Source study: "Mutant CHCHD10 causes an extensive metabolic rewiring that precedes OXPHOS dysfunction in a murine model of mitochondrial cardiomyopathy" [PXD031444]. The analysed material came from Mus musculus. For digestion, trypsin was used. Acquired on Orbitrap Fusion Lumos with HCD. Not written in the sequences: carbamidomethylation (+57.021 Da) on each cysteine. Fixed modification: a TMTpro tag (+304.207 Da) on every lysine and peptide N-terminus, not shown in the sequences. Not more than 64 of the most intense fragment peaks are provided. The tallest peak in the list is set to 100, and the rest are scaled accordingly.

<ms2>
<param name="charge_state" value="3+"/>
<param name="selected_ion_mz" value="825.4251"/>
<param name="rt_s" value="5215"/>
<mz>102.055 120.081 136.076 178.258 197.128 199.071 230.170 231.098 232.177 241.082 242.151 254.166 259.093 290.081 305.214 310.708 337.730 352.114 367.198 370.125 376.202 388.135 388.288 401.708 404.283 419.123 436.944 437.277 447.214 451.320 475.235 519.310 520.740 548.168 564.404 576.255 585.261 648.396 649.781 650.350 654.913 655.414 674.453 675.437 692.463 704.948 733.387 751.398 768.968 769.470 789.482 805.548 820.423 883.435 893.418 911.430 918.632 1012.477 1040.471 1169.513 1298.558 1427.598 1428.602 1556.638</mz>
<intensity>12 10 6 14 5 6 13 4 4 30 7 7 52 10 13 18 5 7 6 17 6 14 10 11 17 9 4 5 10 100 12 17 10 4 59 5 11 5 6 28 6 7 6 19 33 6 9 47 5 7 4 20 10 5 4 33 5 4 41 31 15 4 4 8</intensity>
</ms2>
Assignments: 102.06 (E immonium), 231.10 (internal EE-CO), 241.08 (internal EE-H2O), 242.15 (internal LQ), 259.09 (internal EE), 290.08 (internal CE), 305.21 (intact tag), 370.13 (internal EEE-H2O), 388.14 (internal EEE), 404.28 (b1+), 419.12 (internal CEE), 451.32 (y1+), 519.31 (b2+), 548.17 (internal CEEE), 564.40 (y2+), 650.35 (b3+), 674.45 (y3-H2O+), 675.44 (y3-NH3+), 692.46 (y3+), 733.39 (b4-H2O+), 751.40 (b4+), 805.55 (y4+), 883.44 (a5+), 893.42 (b5-H2O+), 911.43 (b5+), 918.63 (y5+), 1012.48 (a6+), 1040.47 (b6+), 1169.51 (b7+), 1298.56 (b8+), 1427.60 (b9+), 1428.60 (b9+ isotope), 1556.64 (b10+)
Ranked matches: {"VDMTCEEEEELLQLK": "99%"}
Molecular formula: C93[13C]14H178N20[15N]4O37S2
Precursor mass error: -1.7 ppm
Explained intensity: 74%
From protein: Peptidyl-prolyl cis-trans isomerase FKBP8 (Fkbp8, O35465)
Protein positions: 247-261
Species: Mus musculus
Order not shown by the fragments: none